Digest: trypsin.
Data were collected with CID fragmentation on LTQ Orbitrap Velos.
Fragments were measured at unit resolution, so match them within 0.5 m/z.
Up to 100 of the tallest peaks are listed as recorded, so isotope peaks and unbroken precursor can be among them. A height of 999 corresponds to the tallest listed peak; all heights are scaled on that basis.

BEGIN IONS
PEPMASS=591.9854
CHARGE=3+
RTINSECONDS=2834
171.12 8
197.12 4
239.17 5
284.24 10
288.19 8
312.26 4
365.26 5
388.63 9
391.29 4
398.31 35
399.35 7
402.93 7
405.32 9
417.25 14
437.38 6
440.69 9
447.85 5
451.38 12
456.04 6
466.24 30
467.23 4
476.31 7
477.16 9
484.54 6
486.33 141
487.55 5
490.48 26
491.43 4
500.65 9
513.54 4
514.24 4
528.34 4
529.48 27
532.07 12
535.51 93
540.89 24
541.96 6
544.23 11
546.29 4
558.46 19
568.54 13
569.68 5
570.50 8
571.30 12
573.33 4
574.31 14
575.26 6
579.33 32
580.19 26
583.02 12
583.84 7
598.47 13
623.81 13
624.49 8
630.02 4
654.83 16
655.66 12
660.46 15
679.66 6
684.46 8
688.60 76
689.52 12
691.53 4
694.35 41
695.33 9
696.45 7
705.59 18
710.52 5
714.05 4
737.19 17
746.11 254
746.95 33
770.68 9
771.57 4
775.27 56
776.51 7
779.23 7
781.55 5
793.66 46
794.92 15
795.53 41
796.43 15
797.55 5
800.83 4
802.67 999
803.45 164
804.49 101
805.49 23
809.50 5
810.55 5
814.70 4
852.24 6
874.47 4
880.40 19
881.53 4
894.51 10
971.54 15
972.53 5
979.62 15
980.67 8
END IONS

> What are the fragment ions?
466.24: y4
579.33: y5
694.35: y6
795.53: y7
398.31: y7^2
688.60: y12^2
746.11: y13^2
802.67: y14^2
535.51: y14^3
490.48: b9^2
540.89: b10^2
467.23: y4 isotope
695.33: y6 isotope
796.43: y7 isotope

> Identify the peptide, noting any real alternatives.
AVLDERPVVTDITM(ox)AK
Chance of being right: 0.99